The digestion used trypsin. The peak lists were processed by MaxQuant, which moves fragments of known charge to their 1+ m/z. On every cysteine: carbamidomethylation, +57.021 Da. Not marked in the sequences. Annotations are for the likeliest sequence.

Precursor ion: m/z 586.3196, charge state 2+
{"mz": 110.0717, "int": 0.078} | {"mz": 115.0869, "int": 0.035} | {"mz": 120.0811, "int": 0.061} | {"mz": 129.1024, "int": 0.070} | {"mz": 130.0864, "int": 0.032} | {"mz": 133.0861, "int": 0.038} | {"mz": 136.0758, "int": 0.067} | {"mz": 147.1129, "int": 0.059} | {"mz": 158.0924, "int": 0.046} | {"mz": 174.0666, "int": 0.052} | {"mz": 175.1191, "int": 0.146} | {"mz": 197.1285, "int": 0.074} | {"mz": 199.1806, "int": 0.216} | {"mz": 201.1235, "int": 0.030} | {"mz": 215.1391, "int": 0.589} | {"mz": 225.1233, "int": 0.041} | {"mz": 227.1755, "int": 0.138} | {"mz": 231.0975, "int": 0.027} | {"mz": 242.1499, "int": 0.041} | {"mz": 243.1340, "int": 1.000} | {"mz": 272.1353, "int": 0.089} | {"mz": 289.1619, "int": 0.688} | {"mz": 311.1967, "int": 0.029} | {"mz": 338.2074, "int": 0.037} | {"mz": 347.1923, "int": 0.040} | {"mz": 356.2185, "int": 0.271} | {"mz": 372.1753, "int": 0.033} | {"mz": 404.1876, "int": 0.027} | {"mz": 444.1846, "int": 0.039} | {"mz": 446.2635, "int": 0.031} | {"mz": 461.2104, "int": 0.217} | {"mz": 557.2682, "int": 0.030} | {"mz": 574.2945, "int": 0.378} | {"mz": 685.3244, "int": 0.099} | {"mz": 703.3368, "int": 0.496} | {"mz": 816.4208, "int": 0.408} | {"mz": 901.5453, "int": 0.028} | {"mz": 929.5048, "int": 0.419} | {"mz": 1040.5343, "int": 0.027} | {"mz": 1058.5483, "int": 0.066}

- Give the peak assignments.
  [(175.12, "y1"), (289.16, "y2"), (404.19, "y3"), (461.21, "y4"), (574.29, "y5"), (703.34, "y6"), (816.42, "y7"), (929.50, "y8"), (1058.55, "y9"), (243.13, "b2"), (356.22, "b3"), (158.09, "y1-NH3"), (272.14, "y2-NH3"), (444.18, "y4-NH3"), (557.27, "y5-NH3"), (685.32, "y6-H2O"), (1040.53, "y9-H2O"), (225.12, "b2-H2O"), (338.21, "b3-H2O"), (215.14, "a2"), (199.18, "int(LL-CO)"), (227.18, "int(LL)")]

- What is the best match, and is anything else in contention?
  1) LELLELGDNR (prob. 0.99)

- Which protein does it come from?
  Dynein axonemal assembly factor 1 homolog (LOC118272041, A0A9R0EM61, Spodoptera frugiperda), residues 170 to 179 (other genes whose proteins hold it: 1).

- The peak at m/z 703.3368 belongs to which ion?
  It is y6 at m/z 703.3368: the last 6 residues (ELGDNR), charge 1+.

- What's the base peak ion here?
  At m/z 243.1340: b2, corresponding to the first 2 residues (LE), charge 1+.